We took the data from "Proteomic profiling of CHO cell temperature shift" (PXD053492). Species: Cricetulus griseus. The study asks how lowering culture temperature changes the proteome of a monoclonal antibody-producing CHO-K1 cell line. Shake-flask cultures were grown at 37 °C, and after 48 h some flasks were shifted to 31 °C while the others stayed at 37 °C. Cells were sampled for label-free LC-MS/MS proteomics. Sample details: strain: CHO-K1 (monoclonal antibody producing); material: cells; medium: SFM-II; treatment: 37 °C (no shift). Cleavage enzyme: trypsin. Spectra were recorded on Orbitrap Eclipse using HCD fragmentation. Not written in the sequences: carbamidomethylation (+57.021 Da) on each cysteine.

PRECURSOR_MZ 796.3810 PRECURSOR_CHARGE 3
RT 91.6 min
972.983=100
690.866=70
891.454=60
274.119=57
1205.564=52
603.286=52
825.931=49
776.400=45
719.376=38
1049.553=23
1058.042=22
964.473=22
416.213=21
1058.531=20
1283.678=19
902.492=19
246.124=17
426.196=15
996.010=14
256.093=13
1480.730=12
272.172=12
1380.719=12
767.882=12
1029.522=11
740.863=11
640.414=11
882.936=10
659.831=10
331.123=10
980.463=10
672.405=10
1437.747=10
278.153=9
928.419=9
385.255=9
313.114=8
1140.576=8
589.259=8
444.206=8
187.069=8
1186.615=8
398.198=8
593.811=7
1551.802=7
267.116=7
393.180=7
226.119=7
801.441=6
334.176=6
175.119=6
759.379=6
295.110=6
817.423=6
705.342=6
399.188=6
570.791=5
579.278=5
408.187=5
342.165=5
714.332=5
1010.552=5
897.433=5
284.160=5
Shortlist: unknown
Neutral mass: 2386.121 Da